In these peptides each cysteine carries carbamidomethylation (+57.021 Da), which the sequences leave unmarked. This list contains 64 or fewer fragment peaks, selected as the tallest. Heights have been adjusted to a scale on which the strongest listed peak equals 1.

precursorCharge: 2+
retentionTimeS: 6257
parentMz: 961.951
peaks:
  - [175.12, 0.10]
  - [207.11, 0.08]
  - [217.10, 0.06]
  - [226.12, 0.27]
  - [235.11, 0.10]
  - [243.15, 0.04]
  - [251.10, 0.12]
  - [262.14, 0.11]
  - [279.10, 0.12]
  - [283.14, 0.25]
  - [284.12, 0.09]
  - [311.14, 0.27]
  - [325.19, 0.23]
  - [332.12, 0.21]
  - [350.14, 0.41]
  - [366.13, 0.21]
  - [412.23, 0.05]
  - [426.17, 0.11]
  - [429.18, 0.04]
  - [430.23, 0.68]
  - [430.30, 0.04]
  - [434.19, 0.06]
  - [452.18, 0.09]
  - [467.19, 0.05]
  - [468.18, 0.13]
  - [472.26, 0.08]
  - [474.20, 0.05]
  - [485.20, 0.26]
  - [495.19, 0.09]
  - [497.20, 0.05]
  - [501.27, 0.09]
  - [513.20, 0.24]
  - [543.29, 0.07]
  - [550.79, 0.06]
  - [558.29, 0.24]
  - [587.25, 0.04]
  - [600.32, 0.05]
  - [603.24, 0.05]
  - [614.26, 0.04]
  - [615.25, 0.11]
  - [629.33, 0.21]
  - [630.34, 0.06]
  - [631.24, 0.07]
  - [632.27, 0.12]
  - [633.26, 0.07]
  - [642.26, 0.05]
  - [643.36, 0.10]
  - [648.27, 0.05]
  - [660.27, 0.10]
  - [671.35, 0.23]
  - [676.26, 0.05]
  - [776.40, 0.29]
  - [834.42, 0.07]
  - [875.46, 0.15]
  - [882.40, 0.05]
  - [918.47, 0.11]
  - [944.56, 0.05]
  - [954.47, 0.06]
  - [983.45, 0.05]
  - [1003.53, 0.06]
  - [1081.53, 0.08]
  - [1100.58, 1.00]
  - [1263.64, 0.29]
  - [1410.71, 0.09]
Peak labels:
207.11 a2
217.10 b2-H2O
226.12 int PQ
235.11 b2
251.10 int DY-CO
262.14 y2
279.10 int DY
283.14 int YF-CO
311.14 int YF
325.19 int PQV
332.12 b3-H2O
350.14 b3
366.13 int SDY
426.17 int DYF
430.23 y4
472.26 int PQVF
474.20 int YFY
485.20 a4
495.19 b4-H2O
501.27 y5
513.20 b4
543.29 int PQVFA
550.79 y11++
558.29 y6
600.32 int PQVFAG
629.33 y7
642.26 b5-H2O
660.27 b5
776.40 y8
875.46 y9
1003.53 y10
1100.58 y11
1263.64 y12
1410.71 y13
Best hit: FSDYFYPQVFAGAPADK
Estimated confidence: secure, 99%
Other contenders: n/a
Mods: none
Molecular formula: C93H123N19O26
Calculated mass: 1921.8887 Da
Matched intensity: 75%
From protein: Glutathione S-transferase delta (GST delta, Q60GK5)
Residues: 110-126
Order not shown by the fragments: F1-S2, P14-A15, D16-K17

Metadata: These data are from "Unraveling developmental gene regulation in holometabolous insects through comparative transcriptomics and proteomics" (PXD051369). The sample was taken from Bombyx mori. Protease: trypsin. Tandem mass spectra were obtained on Orbitrap Exploris 480 by means of HCD fragmentation.